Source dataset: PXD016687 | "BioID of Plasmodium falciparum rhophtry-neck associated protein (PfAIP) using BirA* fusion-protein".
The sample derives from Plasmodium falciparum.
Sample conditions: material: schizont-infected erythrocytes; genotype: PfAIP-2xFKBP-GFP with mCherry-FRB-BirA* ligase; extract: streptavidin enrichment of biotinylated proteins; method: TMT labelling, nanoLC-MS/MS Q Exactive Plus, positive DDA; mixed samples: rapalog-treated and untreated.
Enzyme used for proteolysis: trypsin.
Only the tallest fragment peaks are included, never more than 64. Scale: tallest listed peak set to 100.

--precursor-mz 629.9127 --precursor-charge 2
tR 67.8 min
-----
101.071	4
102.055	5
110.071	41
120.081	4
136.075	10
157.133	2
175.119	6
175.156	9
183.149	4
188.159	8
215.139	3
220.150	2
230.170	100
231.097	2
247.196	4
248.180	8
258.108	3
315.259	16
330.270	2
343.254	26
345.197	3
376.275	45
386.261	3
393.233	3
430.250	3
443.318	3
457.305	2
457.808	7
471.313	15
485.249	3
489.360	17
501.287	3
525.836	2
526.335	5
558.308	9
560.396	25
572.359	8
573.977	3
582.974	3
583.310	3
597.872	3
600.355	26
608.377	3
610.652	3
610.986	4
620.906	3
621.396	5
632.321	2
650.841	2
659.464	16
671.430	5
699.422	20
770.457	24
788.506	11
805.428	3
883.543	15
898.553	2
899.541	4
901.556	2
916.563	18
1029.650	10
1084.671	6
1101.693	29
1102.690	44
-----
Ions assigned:
  101.071 Q immonium
  102.055 E immonium
  230.170 tag ion
  258.108 internal QE
  315.259 a1
  343.254 b1
  376.275 y1
  443.318 a2
  471.313 b2
  489.360 y2
  560.396 y3
  572.359 a3
  600.355 b3
  620.906 precursor-H2O^2+
  621.396 precursor-NH3^2+
  659.464 y4
  671.430 a4
  699.422 b4
  770.457 b5
  788.506 y5
  883.543 b6
  898.553 y6-H2O
  899.541 y6-NH3
  916.563 y6
Matches:
- [TMT6plex]-LQEVAIK[TMT6plex] 99%
PTMs: a TMT 6/10/11-plex tag on the N-terminus and a TMT 6/10/11-plex tag on K7; Elemental formula: C52[13C]8H105N11[15N]2O15; Precursor mass error: +3.7 ppm; Matched intensity: 61%; Source protein: CG4 (cg4, O15797); Protein positions: 296-302